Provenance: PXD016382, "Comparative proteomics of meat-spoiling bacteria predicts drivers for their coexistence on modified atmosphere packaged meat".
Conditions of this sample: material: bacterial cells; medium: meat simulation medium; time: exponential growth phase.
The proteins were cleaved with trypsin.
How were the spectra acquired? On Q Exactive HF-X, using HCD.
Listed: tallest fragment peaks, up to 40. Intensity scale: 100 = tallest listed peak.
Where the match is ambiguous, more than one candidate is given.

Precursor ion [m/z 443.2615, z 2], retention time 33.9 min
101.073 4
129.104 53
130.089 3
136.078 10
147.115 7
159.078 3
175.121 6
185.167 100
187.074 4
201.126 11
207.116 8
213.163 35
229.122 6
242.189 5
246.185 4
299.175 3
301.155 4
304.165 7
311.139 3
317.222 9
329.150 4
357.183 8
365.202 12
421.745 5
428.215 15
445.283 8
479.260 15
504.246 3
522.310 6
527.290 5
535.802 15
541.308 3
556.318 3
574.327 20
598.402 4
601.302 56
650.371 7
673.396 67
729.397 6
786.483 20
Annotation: 147.115 = y1, 246.185 = y2, 317.222 = y3, 598.402 = y6, 187.074 = b2, 129.104 = y1-H2O, 130.089 = y1-NH3, 159.078 = a2
Shortlist:
1. GETPAIAVK | medium
Precursor neutral mass: 884.508 Da